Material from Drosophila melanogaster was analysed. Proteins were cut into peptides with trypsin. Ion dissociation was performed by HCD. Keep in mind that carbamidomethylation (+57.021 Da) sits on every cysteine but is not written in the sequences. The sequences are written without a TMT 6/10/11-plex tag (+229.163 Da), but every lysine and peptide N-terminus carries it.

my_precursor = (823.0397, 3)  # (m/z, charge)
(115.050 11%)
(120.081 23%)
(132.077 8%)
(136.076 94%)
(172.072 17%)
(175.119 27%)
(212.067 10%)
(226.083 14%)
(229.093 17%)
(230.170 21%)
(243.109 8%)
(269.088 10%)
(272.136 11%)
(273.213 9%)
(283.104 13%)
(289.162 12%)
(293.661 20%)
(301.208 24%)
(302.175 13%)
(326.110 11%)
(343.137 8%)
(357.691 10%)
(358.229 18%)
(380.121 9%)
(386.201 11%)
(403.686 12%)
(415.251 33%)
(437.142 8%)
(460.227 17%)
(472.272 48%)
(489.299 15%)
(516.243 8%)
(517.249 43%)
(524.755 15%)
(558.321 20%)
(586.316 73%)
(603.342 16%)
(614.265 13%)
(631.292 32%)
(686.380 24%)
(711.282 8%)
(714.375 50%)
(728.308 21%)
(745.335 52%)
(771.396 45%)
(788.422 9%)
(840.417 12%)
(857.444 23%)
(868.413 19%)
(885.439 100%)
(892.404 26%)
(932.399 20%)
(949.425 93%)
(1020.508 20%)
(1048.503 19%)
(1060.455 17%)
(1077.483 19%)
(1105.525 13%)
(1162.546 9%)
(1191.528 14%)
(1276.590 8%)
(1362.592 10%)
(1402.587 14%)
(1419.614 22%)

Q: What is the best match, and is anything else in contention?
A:
1. AGGGNQGNYGGNNQGFNNGGNNR	99%

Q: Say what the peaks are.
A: 175.119 (y1), 289.162 (y2), 460.227 (y4), 517.249 (y5), 631.292 (y6), 745.335 (y7), 892.404 (y8), 949.425 (y9), 1077.483 (y10), 1191.528 (y11), 1362.592 (y13), 1419.614 (y14), 301.208 (b1), 358.229 (b2), 415.251 (b3), 472.272 (b4), 586.316 (b5), 714.375 (b6), 771.396 (b7), 885.439 (b8), 1048.503 (b9), 1105.525 (b10), 1162.546 (b11), 1276.590 (b12), 272.136 (y2-NH3), 614.265 (y6-NH3), 728.308 (y7-NH3), 932.399 (y9-NH3), 1060.455 (y10-NH3), 1402.587 (y14-NH3), 868.413 (b8-NH3), 273.213 (a1), 558.321 (a5), 686.380 (a6), 857.444 (a8), 1020.508 (a9), 115.050 (GG internal), 172.072 (GN internal), 229.093 (NN internal), 243.109 (NQ internal), 343.137 (GGNN internal), 120.081 (Imm-F), 136.076 (Imm-Y), 230.170 (cleaved tag)

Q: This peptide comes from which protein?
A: Heterogeneous nuclear ribonucleoprotein A1 (Hrb98DE, P07909), residues 341 to 363; number of other genes with the same peptide: 3.

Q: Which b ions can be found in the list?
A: b1, b2, b3, b4, b5, b6, b7, b8, b9, b10, b11 and b12.

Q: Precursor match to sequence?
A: The error is 0.0 ppm relative to the theoretical m/z of 823.0397.